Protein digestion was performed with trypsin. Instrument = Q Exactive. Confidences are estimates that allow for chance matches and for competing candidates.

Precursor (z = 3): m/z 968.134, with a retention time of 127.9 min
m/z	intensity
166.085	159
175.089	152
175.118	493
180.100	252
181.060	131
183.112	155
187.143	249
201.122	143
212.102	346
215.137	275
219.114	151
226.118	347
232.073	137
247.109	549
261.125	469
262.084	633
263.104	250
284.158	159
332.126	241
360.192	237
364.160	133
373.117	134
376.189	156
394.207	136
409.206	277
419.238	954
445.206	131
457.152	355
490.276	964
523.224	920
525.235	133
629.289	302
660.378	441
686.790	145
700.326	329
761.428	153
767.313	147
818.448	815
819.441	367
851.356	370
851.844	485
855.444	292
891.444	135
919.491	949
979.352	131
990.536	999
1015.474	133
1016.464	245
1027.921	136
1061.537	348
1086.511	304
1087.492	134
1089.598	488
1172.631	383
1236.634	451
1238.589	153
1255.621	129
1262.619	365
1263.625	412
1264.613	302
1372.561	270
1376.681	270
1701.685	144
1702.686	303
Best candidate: VM[+15.9949]LMPEDDPNMTYIM[+15.9949]VATGTGIAPFR
Match probability: 0.90
Modified residues: oxidation on M2 and oxidation on M15
Formula: C126H200N30O40S4
Calculated mass: 2901.3421 Da
Share of listed intensity explained: 43%
Bonds covered: 12 of 25
Peak identities:
175.118  y1
419.238  y3
490.276  y4
660.378  y6
761.428  y7
818.448  y8
919.491  y9
990.536  y10
1089.598  y11
1236.634  y12
247.109  b2
360.192  b3
1172.631  y12-CH4SO
183.112  b2-CH4SO
1372.561  b12-H2O
219.114  a2
457.152  PEDD internal
525.235  TYIM[+15.9949] internal